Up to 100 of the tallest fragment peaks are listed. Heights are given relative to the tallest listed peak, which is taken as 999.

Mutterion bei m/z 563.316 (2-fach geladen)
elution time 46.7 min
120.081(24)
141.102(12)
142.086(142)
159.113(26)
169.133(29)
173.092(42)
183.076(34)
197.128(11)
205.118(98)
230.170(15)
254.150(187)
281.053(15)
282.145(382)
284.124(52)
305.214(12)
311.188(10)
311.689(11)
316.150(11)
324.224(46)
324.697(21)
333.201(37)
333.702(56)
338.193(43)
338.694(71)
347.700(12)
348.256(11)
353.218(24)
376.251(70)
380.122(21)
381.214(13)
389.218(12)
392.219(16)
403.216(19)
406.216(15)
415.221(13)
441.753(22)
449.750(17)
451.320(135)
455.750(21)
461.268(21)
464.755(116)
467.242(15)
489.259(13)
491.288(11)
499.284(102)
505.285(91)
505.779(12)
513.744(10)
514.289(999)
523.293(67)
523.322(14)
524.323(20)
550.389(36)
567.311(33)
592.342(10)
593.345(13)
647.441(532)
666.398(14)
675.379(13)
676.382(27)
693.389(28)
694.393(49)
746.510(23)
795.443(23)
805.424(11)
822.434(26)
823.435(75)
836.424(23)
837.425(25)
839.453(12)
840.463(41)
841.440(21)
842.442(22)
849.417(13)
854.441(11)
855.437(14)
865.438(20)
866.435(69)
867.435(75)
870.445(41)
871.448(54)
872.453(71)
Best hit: [Acetyl]-AS[Phospho]VVPVK[TMTpro] (99%)
Calculated monoisotopic mass: 1124.6167 Da
Cleavages seen: 5 of 6
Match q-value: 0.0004
Protein match: Isoform 2 of ATP synthase F(0) complex subunit f, mitochondrial (ATP5MF, P56134-2)
Precursor neutral mass: 1124.617 Da
Order not fixed by the main ion series: A1-S2
Identified fragments:
y1 451.320
y2 550.389
y3 647.441
y4 746.510
b2 281.053
b3 380.122
b2-H3PO4 183.076
b3-H3PO4 282.145
b4-H3PO4 381.214
whole tag 305.214

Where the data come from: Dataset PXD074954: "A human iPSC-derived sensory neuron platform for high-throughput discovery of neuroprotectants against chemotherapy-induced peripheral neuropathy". Sample from Homo sapiens. Experimental condition: run type: fraction series; extract: Fe-NTA phosphopeptide enrichment; fraction: 21. The sample was digested using trypsin. Run on Orbitrap Ascend, fragmented with HCD.